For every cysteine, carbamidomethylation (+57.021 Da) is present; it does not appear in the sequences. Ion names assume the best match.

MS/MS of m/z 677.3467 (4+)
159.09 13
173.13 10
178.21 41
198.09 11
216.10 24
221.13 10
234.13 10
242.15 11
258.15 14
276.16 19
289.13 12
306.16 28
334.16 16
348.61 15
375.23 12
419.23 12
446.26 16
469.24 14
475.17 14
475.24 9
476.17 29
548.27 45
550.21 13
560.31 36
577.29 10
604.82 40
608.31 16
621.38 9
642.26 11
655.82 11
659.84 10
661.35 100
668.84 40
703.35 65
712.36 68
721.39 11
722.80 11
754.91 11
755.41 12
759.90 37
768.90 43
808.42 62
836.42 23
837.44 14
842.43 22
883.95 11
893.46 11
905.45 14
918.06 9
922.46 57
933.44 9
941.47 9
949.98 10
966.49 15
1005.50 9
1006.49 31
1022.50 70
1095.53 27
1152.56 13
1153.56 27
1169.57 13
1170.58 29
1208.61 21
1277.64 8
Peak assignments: 276.16 is y2 +EK, 375.23 is y3 +V, 446.26 is y4 +A, 560.31 is y5 +N, 661.35 is y6 +T, 808.42 is y7 +F, 922.46 is y8 +N, 1170.58 is y10 +FT, 621.38 is b5, 837.44 is b7 +TD, 419.23 is b7(2+), 966.49 is b8 +E, 1095.53 is b9 +E, 548.27 is b9(2+), 1208.61 is b10 +L, 604.82 is b10(2+), 668.84 is b11(2+) +Q, 712.36 is b12(2+) +S, 475.24 is b12(3+), 768.90 is b13(2+) +L, 842.43 is b14(2+) +F, 949.98 is b16(2+) +TN, 258.15 is y2-H2O, 905.45 is y8-NH3, 1005.50 is y9-H2O, 1006.49 is y9-NH3, 1152.56 is y10-H2O, 1153.56 is y10-NH3, 577.29 is y10-NH3(2+), 659.84 is b11-H2O(2+), 703.35 is b12-H2O(2+), 759.90 is b13-H2O(2+), 883.95 is b15-H2O(2+), 941.47 is b16-NH3(2+), 198.09 is QS-H2O internal, 216.10 is QS internal, 242.15 is LQ internal, 475.17 is TDEE internal
Suggested sequence: LKHELTDEELQSLFTNFTNAVEK
Match probability: 0.99
Modified residues: none | Calculated mass: 2705.3548 Da | Explained intensity: 70% | Cleavages seen: 16 of 22 | Neutral mass: 2705.358 Da
Looks chimeric with: WFWDLATGTMK/2 at m/z 678.33, with 334.16 is b2, 608.31 is y6, 836.42 is y8, 1022.50 is y9, 1169.57 is y10

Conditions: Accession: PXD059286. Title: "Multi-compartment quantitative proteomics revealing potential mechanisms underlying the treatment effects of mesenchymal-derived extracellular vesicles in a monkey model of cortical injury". This one is from Macaca mulatta. Sample details: material: depleted plasma; health: cortical injury of primary motor cortex; time: 14 days after injury (before second infusion). Proteins were cut into peptides with trypsin. Mass spectrometer: Orbitrap Fusion Lumos. Fragmentation method: HCD.